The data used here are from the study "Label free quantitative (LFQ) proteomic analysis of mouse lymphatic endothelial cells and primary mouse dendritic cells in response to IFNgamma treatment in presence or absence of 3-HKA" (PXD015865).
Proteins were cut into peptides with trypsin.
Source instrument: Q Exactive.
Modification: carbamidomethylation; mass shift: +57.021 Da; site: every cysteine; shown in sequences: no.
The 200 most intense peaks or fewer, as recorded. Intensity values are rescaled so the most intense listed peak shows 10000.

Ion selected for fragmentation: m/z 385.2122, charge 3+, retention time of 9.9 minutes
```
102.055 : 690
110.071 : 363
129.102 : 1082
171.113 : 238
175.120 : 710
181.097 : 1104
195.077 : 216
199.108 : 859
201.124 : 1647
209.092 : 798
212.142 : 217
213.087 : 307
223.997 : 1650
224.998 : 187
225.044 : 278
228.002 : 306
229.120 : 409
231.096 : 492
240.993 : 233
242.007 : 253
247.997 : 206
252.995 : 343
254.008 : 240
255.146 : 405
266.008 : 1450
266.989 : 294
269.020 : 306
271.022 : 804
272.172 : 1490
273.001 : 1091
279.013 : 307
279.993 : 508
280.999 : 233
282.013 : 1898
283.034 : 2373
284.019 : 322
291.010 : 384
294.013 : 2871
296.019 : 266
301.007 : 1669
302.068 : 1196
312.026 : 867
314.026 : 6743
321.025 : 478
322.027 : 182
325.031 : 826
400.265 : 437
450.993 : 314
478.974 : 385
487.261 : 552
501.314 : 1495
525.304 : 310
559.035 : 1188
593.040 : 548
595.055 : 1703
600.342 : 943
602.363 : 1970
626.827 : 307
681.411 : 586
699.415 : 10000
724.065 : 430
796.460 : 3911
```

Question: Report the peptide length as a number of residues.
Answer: Peptide length = 10 residues.

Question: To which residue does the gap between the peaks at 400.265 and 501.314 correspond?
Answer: A difference of 101.049 is observed; it matches threonine (T), residue mass 101.048.

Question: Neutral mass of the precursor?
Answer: 1152.615 Da. Working: subtract the proton mass 1.00728 from the m/z, then multiply by 3.

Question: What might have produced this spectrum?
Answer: VEEPPTTKPR [99%]

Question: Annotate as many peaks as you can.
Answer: 102.055 = immonium E | 175.120 = y1+ | 201.124 = a2+ | 229.120 = b2+ | 255.146 = y2-NH3+ | 272.172 = y2+ | 400.265 = y3+ | 501.314 = y4+ | 525.304 = internal-PPTTK | 602.363 = y5+ | 681.411 = y6-H2O+ | 699.415 = y6+ | 796.460 = y7+

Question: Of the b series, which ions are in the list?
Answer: b2.